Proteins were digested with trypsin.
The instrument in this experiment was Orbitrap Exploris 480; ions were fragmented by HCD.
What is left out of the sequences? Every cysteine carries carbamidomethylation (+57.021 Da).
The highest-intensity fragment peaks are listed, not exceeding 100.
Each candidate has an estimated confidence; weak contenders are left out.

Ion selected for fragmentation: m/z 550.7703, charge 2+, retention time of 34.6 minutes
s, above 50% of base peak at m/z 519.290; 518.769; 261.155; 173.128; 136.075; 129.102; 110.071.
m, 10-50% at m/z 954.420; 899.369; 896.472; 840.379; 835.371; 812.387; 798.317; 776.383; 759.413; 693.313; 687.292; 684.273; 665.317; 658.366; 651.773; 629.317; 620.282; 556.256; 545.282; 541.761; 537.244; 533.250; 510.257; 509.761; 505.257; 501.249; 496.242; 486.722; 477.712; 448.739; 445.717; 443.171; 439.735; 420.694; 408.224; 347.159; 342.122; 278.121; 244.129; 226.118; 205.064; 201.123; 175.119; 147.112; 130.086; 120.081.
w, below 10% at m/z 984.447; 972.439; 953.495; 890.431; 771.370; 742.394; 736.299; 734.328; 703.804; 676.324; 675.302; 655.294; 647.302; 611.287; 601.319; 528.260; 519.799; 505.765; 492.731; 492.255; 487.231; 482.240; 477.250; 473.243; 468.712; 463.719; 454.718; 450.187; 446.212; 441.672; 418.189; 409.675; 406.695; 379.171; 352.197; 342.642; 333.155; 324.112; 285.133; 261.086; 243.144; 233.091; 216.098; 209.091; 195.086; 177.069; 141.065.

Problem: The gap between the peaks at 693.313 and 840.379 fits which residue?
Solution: The match is phenylalanine (F): gap 147.066, residue mass 147.068.

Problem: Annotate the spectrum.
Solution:
147.112 → y1 +K
261.155 → y2 +N
408.224 → y3 +F
545.282 → y4 +H
658.366 → y5 +L
759.413 → y6 +T
896.472 → y7 +H
448.739 → y7^2
953.495 → y8 +G
477.250 → y8^2
205.064 → b2 +M(ox)G
342.122 → b3 +H
443.171 → b4 +T
556.256 → b5 +L
693.313 → b6 +H
347.159 → b6^2
840.379 → b7 +F
420.694 → b7^2
954.420 → b8 +N
477.712 → b8^2
129.102 → y1-18
130.086 → y1-17
243.144 → y2-18
244.129 → y2-17
528.260 → y4-17
742.394 → y6-17
439.735 → y7-18^2
141.065 → b2-64
324.112 → b3-18
379.171 → b4-64
492.255 → b5-64
629.317 → b6-64
675.302 → b6-18
776.383 → b7-64
890.431 → b8-64
468.712 → b8-18^2
177.069 → a2
665.317 → a6
812.387 → a7
518.769 → p-64^2
541.761 → p-18^2
195.086 → internal GH
285.133 → internal HF
352.197 → internal HTL
110.071 → immonium H
120.081 → immonium F

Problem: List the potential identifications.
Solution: M(ox)GHTLHFNK
Confidence in the match: 99%

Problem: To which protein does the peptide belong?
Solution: Riboflavin biosynthesis protein RibBA (ribBA, Q8A528, Bacteroides thetaiotaomicron), residues 396 to 404 (not unique: other genes encoding it, 2).

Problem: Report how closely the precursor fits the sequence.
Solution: With a calculated m/z of 550.7689, the error comes to +2.5 ppm.

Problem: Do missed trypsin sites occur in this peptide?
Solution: No, none.

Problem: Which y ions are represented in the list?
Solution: y1, y2, y3, y4, y5, y6, y7 and y8.